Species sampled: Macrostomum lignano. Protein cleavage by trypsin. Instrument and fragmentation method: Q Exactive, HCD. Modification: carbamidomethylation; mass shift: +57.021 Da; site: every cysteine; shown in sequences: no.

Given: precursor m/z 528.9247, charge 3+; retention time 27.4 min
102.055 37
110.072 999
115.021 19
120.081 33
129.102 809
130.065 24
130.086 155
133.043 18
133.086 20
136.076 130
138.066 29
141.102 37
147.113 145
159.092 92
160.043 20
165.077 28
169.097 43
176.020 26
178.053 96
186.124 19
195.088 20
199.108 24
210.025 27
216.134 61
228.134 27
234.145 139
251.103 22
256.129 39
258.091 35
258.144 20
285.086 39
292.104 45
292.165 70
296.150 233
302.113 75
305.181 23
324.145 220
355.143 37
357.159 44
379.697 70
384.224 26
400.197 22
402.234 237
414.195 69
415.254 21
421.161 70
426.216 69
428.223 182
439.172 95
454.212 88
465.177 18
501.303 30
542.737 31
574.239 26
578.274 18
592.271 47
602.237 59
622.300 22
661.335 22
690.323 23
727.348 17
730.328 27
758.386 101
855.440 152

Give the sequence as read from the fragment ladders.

At charge 3+, a precursor m/z of 528.9247 gives a neutral mass of 1583.752 Da.

Reading the y ions from the C-terminus, with water plus a proton (19.018) as the start:
y1 147.113: +128.095 = K
y2 234.145: +87.032 = S
y3 305.181: +71.036 = A
y4 402.234: +97.053 = P
y5 501.303: +99.069 = V
y6 661.335: +160.032 = C(+57.02)
y7 758.386: +97.051 = P
y8 855.440: +97.054 = P
Difference between MH+ and the last y ion: 729.32 = a gap, not read here

b series, N-terminal residue first, counted from a proton (1.007):
b2 324.145: +323.138 = a gap that could be H + W
b3 439.172: +115.027 = D
b4 602.237: +163.065 = Y
b5 730.328: +128.091 = K

These steps get as far as <323.138>DYKPPCVPASK, leaving the gaps open.

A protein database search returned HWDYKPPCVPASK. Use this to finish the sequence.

The gap of 323.138 is HW, calculated 323.138.
Total: 1583.755 Da calculated, 1583.752 Da from the precursor.

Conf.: 99%
Assignments: 110.072 H immonium, 129.102 y1-H2O, 402.234 y4, 296.150 a2, 324.145 b2, 428.223 y8^2, 130.086 y1-NH3, 855.440 y8, 147.113 y1, 234.145 y2, 136.076 Y immonium, 758.386 y7, 439.172 b3, 159.092 W immonium, 454.212 b7-NH3^2, 302.113 WD internal, 421.161 b3-H2O, 292.165 YK internal, 379.697 y7^2, 414.195 b6^2, 216.134 y2-H2O, 602.237 b4, 592.271 b9^2, 357.159 b5-NH3^2, 169.097 PA internal, 256.129 PAS internal, 141.102 PA-CO internal, 355.143 PPC internal, 258.091 PC internal, 542.737 b8^2, 501.303 y5, 730.328 b5, 384.224 y4-H2O, 574.239 a4, 305.181 y3, 661.335 y6, 622.300 PPCVPA internal, 133.043 C(cam) immonium, 465.177 WDY internal